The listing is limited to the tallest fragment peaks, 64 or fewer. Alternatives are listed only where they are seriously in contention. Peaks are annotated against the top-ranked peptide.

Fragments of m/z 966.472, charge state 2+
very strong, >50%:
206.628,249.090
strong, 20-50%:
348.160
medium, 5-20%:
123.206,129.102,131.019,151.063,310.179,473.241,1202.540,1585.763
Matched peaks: y2 at 310.179; y3 at 473.241; y10 at 1202.540; b2 at 249.090; b3 at 348.160; y1-18 at 129.102
Best match: TM(ox)VLAVVDEDGDVVYYK - good
Mods: oxidation on M2
Matched intensity: 54%
Cleavages seen: 5 of 16
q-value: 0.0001
Protein match: tRNA-splicing endonuclease (endA, Q8U429)
Protein positions: 148-164
Neutral mass: 1930.929 Da
Stretches of unproven order: T1-M2, L4-V7, D8-V14, Y16-K17

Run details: Taxon: Pyrococcus furiosus. Recorded for this sample: material: His-tag affinity eluate from cell lysate; genotype: His-tagged rpoD (RNA polymerase subunit D); treatment: pulldown bait: His-tagged RNA polymerase; time: 12 hours growth; medium: half-strength SME with yeast extract, peptone, pyruvate; setting: 95 °C, anaerobic. Digestion enzyme: trypsin. MS instrument: Q Exactive HF.